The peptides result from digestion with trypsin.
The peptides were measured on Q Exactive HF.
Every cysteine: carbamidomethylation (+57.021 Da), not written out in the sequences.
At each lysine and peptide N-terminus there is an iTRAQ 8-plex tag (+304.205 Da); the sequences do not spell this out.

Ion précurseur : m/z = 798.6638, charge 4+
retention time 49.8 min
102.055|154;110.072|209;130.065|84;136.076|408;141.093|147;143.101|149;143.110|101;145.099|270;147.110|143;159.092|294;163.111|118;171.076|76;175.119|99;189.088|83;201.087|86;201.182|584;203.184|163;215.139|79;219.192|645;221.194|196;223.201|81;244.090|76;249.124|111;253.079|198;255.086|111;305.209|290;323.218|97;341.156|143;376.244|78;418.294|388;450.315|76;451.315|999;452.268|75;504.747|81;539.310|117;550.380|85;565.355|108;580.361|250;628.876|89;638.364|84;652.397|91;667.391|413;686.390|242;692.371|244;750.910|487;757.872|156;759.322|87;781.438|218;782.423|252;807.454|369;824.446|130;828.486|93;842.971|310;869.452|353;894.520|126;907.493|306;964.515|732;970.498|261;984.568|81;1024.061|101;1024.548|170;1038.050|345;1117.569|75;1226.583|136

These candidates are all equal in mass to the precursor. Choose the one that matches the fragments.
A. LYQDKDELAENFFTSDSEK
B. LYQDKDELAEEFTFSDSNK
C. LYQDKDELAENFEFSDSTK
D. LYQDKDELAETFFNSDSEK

A
Matched b and y fragment ions: 17 for A, 11 for B, 12 for C and 13 for D.

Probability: 99%
Labelled peaks:
102.055	imm E
136.076	imm Y
171.076	internal TS-H2O
189.088	internal TS
201.087	internal AE
244.090	internal QD
249.124	internal FT
418.294	b1
451.315	y1
580.361	y2
628.876	b5++
667.391	y3
686.390	b6++
750.910	b7++
782.423	y4
807.454	b8++
824.446	b4
842.971	b9++
869.452	y5
907.493	b10++
964.515	b11++
970.498	y6
1038.050	b12++
1117.569	y7